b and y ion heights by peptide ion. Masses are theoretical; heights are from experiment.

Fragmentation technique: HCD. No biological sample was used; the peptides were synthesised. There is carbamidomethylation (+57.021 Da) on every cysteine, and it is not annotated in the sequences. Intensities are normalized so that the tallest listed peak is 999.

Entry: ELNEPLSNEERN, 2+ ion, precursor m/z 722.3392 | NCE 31
243.1339   130 = b2
357.1768   150 = b3
418.2045   70 = y3
479.7331   350 = y8²⁺
486.2195   70 = b4
547.2471   50 = y4
583.2722   70 = b5
661.2900   100 = y5
748.3220   290 = y6
861.4061   60 = y7
958.4589   999 = y8
1087.5015   110 = y9
1201.5443   170 = y10

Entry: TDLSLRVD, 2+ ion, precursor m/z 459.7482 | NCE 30
134.0448   90 = y1
217.0819   569 = b2
330.1660   70 = b3
343.6952   30 = b6²⁺
351.7109   40 = y6²⁺
389.2143   80 = y3
502.2984   280 = y4
589.3304   999 = y5
686.3832   60 = b6
702.4145   969 = y6
817.4414   240 = y7

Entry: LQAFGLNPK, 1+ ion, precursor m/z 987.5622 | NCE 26
147.1128   20 = y1
242.1499   100 = b2
244.1656   190 = y2
313.1870   280 = b3
358.2085   979 = y3
460.2554   160 = b4
471.2926   180 = y4
517.2769   200 = b5
528.3140   490 = y5
630.3610   440 = b6
675.3824   549 = y6
744.4039   999 = b7
746.4196   649 = y7
841.4567   70 = b8
874.4781   60 = y8

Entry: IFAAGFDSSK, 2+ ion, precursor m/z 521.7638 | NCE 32
147.1128   30 = y1
234.1448   40 = y2
261.1598   410 = b2
321.1768   160 = y3
332.1969   130 = b3
436.2038   90 = y4
465.2218   10 = y9²⁺
583.2722   50 = y5
640.2937   270 = y6
711.3308   360 = y7
782.3679   999 = y8
929.4363   270 = y9

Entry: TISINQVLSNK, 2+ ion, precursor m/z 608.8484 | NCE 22
147.1128   20 = y1
215.1390   470 = b2
261.1557   40 = y2
302.1711   90 = b3
348.1878   170 = y3
401.7245   10 = y7²⁺
415.2551   20 = b4
461.2718   90 = y4
501.7826   170 = y9²⁺
529.2980   20 = b5
558.3246   30 = y10²⁺
560.3402   40 = y5
657.3566   10 = b6
688.3988   40 = y6
756.4250   20 = b7
802.4418   220 = y7
869.5091   20 = b8
915.5258   90 = y8
1002.5579   999 = y9